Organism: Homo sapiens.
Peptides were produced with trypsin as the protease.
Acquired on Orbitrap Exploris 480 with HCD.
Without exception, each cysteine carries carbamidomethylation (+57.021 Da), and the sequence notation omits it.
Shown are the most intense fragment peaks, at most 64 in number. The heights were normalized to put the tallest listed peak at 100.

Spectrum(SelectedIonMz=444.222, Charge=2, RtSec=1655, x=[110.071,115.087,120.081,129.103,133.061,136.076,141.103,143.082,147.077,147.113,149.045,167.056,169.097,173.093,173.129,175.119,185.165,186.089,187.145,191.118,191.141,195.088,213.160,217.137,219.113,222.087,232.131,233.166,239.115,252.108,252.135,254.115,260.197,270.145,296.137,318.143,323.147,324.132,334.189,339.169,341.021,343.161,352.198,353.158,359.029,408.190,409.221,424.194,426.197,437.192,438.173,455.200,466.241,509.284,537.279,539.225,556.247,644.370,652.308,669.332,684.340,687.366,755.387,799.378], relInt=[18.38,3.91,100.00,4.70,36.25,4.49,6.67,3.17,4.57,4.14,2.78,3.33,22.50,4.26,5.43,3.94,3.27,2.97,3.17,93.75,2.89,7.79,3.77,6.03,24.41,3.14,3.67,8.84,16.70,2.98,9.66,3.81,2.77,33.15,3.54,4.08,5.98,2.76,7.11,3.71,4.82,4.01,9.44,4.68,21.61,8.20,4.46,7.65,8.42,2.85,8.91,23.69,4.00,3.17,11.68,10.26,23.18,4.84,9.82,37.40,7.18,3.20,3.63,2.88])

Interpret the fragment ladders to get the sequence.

The precursor is at m/z 444.222, its charge is 2+, and its neutral mass is 886.429 Da.

y series, read from the C-terminus, beginning at water plus a proton (19.018):
y1 133.061: +114.043 = N
y 318.143: +185.082 = perhaps A + N, or G + Q (order unknown)
y 455.200: +137.057 = H
y 556.247: +101.047 = T
y 669.332: +113.085 = L/I
From the last y ion to the whole peptide (MH+): 218.10 = perhaps A + F (order unknown)

b ladder, starting at 1.007 for a proton, read from the N-terminus:
b2 219.113: +218.106 = perhaps A + F (order unknown)
b 684.340: +465.227 = a gap of unknown composition
b 755.387: +71.047 = A
Final b -> MH+ less water: 114.04 = N

Between the cleavages of b 684.340 and y 318.143, by the precursor mass: 114.04 = a gap consistent with N, or G + G

Together the steps give [gap 218.106]LTH[gap 114.04]AN, with each open stretch written as its mass. L stands for leucine or isoleucine, which have the same mass.

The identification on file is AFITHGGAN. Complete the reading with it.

The gap of 218.106 is AF, calculated 218.106.
The gap of 114.04 is GG, calculated 114.043.
Whole peptide: calculated 886.430 Da, measured 886.429.

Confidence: confident
Identified fragments:
imm H	110.071
imm F	120.081
y(1)	133.061
y(2)-H2O	186.089
a(2)	191.118
internal HG	195.088
b(2)	219.113
internal TH	239.115
internal HGG	252.108
internal THG	296.137
y(4)	318.143
internal HGGA	323.147
internal ITH-H2O	334.189
internal ITH	352.198
internal THGG	353.158
internal ITHG	409.221
y(5)-NH3	438.173
y(5)	455.200
y(6)-NH3	539.225
y(6)	556.247
y(7)-NH3	652.308
y(7)	669.332
b(7)	684.340
b(8)	755.387
y(8)-NH3	799.378